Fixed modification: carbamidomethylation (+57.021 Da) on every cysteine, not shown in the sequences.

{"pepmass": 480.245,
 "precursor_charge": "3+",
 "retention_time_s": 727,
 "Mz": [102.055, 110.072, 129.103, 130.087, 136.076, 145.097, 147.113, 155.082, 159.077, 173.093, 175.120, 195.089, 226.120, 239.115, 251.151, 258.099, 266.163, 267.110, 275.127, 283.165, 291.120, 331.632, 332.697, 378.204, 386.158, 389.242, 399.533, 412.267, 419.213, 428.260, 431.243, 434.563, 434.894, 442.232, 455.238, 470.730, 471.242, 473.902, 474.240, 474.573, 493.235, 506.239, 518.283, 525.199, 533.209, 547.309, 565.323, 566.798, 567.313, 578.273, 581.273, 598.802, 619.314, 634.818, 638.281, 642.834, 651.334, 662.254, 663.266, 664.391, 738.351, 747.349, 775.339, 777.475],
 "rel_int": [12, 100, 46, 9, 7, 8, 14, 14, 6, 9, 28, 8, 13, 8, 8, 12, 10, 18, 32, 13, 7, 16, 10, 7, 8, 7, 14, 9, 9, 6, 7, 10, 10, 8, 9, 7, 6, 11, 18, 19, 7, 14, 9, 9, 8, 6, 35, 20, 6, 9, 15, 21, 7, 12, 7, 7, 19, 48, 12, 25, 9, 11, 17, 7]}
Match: HHEEEIVHH[+15.9949]KK
Chance of being right: 40%
Could also be: HHEEEIVH[+15.9949]HKK - 35%
The site of the modification is ambiguous.
Annotation (best match): immonium H at 110.072; b5 at 662.254; y1-H2O at 129.103; y4 at 565.323; b2 at 275.127; y5 at 664.391; y10 2+ at 651.334; prec-NH3 3+ at 474.573; prec-H2O 3+ at 474.240; b4 2+ at 267.110; b6 at 775.339; b5 2+ at 331.632; b8 2+ at 506.239; y1 at 147.113; y4 2+ at 283.165; immonium E at 102.055; a6 at 747.349; y10 3+ 13C at 434.894; y10 3+ at 434.563; y5 2+ at 332.697; y1-NH3 at 130.087; HEEE internal at 525.199; y8 2+ at 518.283; HH[+15.9949]K internal at 419.213; b4 at 533.209; b3-H2O at 386.158; y6 2+ at 389.242; y6 at 777.475; HH[+15.9949] internal at 291.120; y4-H2O at 547.309; y3 at 428.260

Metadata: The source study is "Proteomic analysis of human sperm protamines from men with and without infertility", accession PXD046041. Organism(s): Homo sapiens. Recorded for this sample: material: sperm; extract: acid-extracted protamines, gel bands of protamine 1 and 2. The digesting enzyme was trypsin. The peptides were measured on Orbitrap Fusion Lumos.